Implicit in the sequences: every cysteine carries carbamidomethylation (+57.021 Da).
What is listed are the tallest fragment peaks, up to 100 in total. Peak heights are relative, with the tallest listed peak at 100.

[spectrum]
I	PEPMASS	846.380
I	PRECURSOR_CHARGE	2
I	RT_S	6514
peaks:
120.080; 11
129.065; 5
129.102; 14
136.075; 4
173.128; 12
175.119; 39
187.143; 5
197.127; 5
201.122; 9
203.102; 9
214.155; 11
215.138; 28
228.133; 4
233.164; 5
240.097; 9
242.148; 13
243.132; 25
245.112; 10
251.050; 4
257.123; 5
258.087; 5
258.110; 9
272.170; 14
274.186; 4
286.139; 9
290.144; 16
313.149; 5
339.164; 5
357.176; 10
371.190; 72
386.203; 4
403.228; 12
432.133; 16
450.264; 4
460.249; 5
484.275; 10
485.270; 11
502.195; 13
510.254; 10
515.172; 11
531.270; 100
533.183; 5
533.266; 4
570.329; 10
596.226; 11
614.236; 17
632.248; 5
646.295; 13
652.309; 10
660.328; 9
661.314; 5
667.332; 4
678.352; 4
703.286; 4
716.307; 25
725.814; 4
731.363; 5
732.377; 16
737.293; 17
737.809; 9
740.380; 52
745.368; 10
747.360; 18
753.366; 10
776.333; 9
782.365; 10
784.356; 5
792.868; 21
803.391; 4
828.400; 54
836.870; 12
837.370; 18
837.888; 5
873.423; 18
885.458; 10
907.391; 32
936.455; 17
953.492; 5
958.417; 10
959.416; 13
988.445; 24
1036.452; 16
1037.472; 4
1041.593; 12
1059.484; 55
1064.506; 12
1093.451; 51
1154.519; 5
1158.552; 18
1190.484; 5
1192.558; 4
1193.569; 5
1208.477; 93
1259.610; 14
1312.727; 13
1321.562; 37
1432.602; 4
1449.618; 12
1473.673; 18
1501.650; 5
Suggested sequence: LEQIDGECSEQIDR
How sure: 99%
Also possible: none close
Chemical formula: C67H110N20O29S | Calculated monoisotopic mass: 1690.7468 Da | Intensity explained: 36% | Stretches of unproven order: L1-E2, G6-E7, E10-Q11
Fragment matches:
- y1, 175.119
- a2, 215.138
- b2, 243.132
- int. IDG, 286.139
- y2, 290.144
- int. QID, 357.176
- b3, 371.190
- y3-NH3, 386.203
- y3, 403.228
- b4, 484.275
- y10-NH3++, 596.226
- y5, 660.328
- y12-H2O++, 716.307
- y6, 747.360
- precursor-H2O++, 837.370
- y7, 907.391
- y9, 1093.451
- y10, 1208.477
- y11, 1321.562
- y12-NH3, 1432.602
- y12, 1449.618

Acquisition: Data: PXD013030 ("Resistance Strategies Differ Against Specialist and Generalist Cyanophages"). Proteins were digested with trypsin. The peptide ions were fragmented by HCD; the mass spectrometer was Q Exactive.